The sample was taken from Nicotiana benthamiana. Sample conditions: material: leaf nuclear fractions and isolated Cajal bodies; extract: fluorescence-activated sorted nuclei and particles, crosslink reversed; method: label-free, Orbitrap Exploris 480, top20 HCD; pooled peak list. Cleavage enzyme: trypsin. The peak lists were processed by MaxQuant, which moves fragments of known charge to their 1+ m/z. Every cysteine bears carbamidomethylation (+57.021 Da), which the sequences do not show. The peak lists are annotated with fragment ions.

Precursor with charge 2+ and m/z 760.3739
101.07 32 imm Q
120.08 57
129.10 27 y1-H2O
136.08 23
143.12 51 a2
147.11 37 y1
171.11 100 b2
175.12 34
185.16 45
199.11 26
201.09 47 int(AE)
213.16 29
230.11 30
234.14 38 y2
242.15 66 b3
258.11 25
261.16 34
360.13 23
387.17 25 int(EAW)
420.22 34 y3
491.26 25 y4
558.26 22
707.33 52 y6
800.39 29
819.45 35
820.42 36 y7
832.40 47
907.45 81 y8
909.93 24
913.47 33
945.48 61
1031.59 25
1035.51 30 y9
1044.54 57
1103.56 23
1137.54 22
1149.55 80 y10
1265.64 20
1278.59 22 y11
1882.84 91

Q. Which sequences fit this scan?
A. GLAENQSLSEAWSK, high, 99%

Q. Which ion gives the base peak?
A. m/z 171.11 is identified as b2, representing the first 2 residues (GL), charge 1+.

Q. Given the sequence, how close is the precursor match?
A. Since the calculated m/z is 760.3730, the error works out to +1.2 ppm.

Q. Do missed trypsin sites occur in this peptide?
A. None present.